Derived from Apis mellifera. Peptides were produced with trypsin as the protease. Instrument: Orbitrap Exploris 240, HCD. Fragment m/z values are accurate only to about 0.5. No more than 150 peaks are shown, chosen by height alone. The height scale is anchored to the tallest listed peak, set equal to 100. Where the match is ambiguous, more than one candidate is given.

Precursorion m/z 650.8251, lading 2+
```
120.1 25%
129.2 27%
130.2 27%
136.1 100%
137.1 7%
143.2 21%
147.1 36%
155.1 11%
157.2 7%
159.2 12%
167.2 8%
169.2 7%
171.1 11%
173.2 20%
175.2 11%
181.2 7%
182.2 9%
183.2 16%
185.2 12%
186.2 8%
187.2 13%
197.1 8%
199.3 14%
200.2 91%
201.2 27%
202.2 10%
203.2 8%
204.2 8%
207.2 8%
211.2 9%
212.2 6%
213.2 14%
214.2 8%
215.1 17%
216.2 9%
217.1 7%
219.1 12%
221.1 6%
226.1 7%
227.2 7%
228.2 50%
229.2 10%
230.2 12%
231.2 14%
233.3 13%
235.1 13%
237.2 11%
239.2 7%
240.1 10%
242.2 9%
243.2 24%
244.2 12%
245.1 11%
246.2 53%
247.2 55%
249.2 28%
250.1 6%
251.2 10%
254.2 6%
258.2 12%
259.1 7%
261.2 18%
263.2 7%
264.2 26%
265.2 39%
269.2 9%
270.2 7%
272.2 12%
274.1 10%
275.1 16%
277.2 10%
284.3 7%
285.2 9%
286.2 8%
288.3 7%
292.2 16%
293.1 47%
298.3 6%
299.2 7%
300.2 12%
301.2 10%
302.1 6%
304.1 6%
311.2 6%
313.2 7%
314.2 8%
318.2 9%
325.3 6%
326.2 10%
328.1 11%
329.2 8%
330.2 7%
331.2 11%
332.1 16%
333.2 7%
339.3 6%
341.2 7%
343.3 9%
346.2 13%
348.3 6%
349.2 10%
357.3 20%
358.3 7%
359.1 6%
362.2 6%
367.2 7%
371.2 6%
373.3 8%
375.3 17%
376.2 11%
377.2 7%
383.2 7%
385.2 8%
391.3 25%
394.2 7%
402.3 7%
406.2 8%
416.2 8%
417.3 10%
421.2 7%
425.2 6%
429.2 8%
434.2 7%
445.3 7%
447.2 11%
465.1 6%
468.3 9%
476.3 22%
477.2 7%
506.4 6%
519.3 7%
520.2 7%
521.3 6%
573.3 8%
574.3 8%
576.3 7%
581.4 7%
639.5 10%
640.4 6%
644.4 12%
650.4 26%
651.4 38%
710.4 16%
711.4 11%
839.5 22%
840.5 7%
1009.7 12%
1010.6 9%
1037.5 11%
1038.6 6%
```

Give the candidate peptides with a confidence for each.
{"QYGLEAYTEVK": "99%"}

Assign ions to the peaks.
147.1 = y1 | 246.2 = y2 | 375.3 = y3 | 476.3 = y4 | 639.5 = y5 | 710.4 = y6 | 839.5 = y7 | 1009.7 = y9 | 292.2 = b2 | 349.2 = b3 | 129.2 = y1-18 | 228.2 = y2-18 | 357.3 = y3-18 | 274.1 = b2-18 | 275.1 = b2-17 | 331.2 = b3-18 | 332.1 = b3-17 | 445.3 = b4-17 | 573.3 = b5-18 | 644.4 = b6-18 | 1037.5 = b9-18 | 264.2 = a2 | 434.2 = a4 | 136.1 = immonium Y | 477.2 = y4 13C | 840.5 = y7 13C | 1010.6 = y9 13C